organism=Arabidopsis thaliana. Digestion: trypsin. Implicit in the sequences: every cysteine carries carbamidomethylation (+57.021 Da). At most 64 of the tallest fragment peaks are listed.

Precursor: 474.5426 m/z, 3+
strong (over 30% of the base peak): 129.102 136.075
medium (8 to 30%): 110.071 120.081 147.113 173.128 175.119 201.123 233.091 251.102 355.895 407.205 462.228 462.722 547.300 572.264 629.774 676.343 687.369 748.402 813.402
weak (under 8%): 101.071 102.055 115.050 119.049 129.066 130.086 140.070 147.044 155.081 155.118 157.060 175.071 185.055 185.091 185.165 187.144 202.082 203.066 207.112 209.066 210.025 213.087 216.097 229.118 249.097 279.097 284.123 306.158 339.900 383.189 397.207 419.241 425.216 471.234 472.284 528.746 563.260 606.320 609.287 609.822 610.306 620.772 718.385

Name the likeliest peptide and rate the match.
{"YDSN[Deamidated]QHEQLMR": 0.98}

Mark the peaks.
101.071 [imm(Q)] | 102.055 [imm(E)] | 110.071 [imm(H)] | 136.075 [imm(Y)] | 175.071 [int DS-CO] | 175.119 [y1] | 185.055 [int DS-H2O] | 203.066 [int DS] | 251.102 [a2] | 279.097 [b2] | 306.158 [y2] | 407.205 [y6²⁺] | 419.241 [y3] | 462.228 [y7-H2O²⁺] | 462.722 [y7-NH3²⁺] | 471.234 [y7²⁺] | 528.746 [y8²⁺] | 547.300 [y4] | 563.260 [y9-H2O²⁺] | 572.264 [y9²⁺] | 620.772 [y10-H2O²⁺] | 629.774 [y10²⁺] | 676.343 [y5] | 813.402 [y6]

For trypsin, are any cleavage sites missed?
Zero.

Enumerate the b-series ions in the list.
b2.

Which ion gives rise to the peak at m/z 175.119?
Identity of m/z 175.119: y1 - the last residue (R), charge 1+.